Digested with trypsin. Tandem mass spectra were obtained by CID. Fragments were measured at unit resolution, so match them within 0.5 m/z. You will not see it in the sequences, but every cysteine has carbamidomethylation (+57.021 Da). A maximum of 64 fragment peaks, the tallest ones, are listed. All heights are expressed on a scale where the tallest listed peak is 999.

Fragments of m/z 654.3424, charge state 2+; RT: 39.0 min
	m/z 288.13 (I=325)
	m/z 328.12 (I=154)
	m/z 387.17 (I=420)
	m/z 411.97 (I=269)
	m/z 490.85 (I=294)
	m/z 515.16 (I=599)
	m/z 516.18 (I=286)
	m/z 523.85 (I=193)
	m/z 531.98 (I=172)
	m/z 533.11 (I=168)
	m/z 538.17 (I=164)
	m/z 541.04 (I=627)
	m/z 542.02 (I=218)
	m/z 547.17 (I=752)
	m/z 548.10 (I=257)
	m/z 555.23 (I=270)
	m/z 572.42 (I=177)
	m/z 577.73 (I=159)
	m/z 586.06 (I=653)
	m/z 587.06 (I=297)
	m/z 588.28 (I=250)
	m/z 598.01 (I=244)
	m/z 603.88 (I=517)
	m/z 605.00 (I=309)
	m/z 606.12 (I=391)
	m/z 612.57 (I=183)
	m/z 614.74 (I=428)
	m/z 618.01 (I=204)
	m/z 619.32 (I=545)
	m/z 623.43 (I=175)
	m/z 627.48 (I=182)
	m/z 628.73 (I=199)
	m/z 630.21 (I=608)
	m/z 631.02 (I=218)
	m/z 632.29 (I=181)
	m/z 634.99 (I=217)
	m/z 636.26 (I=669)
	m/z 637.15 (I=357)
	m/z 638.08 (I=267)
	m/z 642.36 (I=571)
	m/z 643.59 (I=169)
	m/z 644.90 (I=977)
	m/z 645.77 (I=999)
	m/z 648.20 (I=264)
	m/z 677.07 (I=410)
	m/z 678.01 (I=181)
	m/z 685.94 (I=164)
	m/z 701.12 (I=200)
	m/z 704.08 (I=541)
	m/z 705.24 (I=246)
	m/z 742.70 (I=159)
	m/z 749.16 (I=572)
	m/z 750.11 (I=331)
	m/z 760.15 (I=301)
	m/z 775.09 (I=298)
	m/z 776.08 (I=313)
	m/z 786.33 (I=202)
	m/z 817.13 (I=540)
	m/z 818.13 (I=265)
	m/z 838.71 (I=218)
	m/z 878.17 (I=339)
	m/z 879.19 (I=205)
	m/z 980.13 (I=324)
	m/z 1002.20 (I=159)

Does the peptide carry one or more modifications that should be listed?
Yes. The peptide carries the following: oxidation on M9.

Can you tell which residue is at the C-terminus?
It is arginine (R).

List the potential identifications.
TLLYGGVAM[+15.9949]NPR
Posterior probability: 0.95

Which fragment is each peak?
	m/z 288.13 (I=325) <unknown>
	m/z 328.12 (I=154) <b(3)>
	m/z 387.17 (I=420) <unknown>
	m/z 411.97 (I=269) <unknown>
	m/z 490.85 (I=294) <b(4) or y(9)^2>
	m/z 515.16 (I=599) <unknown>
	m/z 516.18 (I=286) <unknown>
	m/z 523.85 (I=193) <unknown>
	m/z 531.98 (I=172) <unknown>
	m/z 533.11 (I=168) <unknown>
	m/z 538.17 (I=164) <unknown>
	m/z 541.04 (I=627) <unknown>
	m/z 542.02 (I=218) <unknown>
	m/z 547.17 (I=752) <y(10)^2>
	m/z 548.10 (I=257) <unknown>
	m/z 555.23 (I=270) <unknown>
	m/z 572.42 (I=177) <unknown>
	m/z 577.73 (I=159) <unknown>
	m/z 586.06 (I=653) <y(5)-H2O>
	m/z 587.06 (I=297) <unknown>
	m/z 588.28 (I=250) <unknown>
	m/z 598.01 (I=244) <unknown>
	m/z 603.88 (I=517) <y(5)>
	m/z 605.00 (I=309) <unknown>
	m/z 606.12 (I=391) <unknown>
	m/z 612.57 (I=183) <unknown>
	m/z 614.74 (I=428) <unknown>
	m/z 618.01 (I=204) <unknown>
	m/z 619.32 (I=545) <unknown>
	m/z 623.43 (I=175) <unknown>
	m/z 627.48 (I=182) <unknown>
	m/z 628.73 (I=199) <unknown>
	m/z 630.21 (I=608) <unknown>
	m/z 631.02 (I=218) <unknown>
	m/z 632.29 (I=181) <unknown>
	m/z 634.99 (I=217) <unknown>
	m/z 636.26 (I=669) <unknown>
	m/z 637.15 (I=357) <unknown>
	m/z 638.08 (I=267) <unknown>
	m/z 642.36 (I=571) <unknown>
	m/z 643.59 (I=169) <unknown>
	m/z 644.90 (I=977) <precursor-H2O^2>
	m/z 645.77 (I=999) <unknown>
	m/z 648.20 (I=264) <unknown>
	m/z 677.07 (I=410) <unknown>
	m/z 678.01 (I=181) <unknown>
	m/z 685.94 (I=164) <unknown>
	m/z 701.12 (I=200) <unknown>
	m/z 704.08 (I=541) <b(7)>
	m/z 705.24 (I=246) <b(7) M+1>
	m/z 742.70 (I=159) <unknown>
	m/z 749.16 (I=572) <unknown>
	m/z 750.11 (I=331) <unknown>
	m/z 760.15 (I=301) <y(7)>
	m/z 775.09 (I=298) <b(8)>
	m/z 776.08 (I=313) <unknown>
	m/z 786.33 (I=202) <unknown>
	m/z 817.13 (I=540) <y(8)>
	m/z 818.13 (I=265) <y(8) M+1>
	m/z 838.71 (I=218) <unknown>
	m/z 878.17 (I=339) <unknown>
	m/z 879.19 (I=205) <unknown>
	m/z 980.13 (I=324) <y(9)>
	m/z 1002.20 (I=159) <unknown>

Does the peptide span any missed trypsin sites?
No, none.

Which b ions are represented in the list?
b3, b7 and b8.

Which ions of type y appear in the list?
y5, y7, y8, y9 and y10.

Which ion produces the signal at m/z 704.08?
It is b(7) at m/z 704.08: the first 7 residues (TLLYGGV), charge 1+.